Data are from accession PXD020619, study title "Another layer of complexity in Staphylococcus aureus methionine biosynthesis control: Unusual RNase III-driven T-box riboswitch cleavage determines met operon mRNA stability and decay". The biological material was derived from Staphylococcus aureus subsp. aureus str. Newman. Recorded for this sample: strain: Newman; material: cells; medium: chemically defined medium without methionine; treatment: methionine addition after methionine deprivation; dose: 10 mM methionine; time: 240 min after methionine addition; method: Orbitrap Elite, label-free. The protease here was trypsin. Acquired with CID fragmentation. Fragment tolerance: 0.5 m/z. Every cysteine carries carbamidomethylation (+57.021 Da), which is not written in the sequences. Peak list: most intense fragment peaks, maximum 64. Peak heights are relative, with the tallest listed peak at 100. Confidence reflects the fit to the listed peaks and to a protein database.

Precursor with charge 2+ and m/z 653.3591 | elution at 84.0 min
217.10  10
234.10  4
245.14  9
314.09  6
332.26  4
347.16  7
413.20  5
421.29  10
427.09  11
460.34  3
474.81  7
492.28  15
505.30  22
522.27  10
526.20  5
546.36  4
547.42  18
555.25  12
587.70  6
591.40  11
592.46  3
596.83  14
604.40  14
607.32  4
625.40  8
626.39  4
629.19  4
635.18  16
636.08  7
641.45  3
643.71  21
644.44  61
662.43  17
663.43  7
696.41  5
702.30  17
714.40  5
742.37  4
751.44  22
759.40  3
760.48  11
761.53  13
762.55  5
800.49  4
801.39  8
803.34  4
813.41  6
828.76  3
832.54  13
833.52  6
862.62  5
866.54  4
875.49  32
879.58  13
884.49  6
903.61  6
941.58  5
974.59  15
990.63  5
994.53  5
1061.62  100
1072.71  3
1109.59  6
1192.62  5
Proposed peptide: IMSVDNVSILSK
Estimated confidence: confident
Competing matches: none in contention
Modified residues: none
Monoisotopic mass: 1304.7010 Da
Mass error: +2.0 ppm
Explained intensity: 48%
Observed mass: 1304.704 Da
Residues whose order the peaks leave open: N6-V7, S11-K12
Fragment annotation: {"a2 or y2-NH3": 217.10, "y2": 234.10, "b2": 245.14, "b3-H2O": 314.09, "b3": 332.26, "y3": 347.16, "b4-H2O": 413.20, "y4": 460.34, "y10-H2O++": 522.27, "b5": 546.36, "y5": 547.42, "y11++": 596.83, "precursor-H2O++": 644.44, "b7-NH3": 742.37, "b7": 759.40, "y7": 760.48, "y8": 875.49, "b9-H2O": 941.58, "y9": 974.59, "y10": 1061.62, "b10": 1072.71, "y11": 1192.62}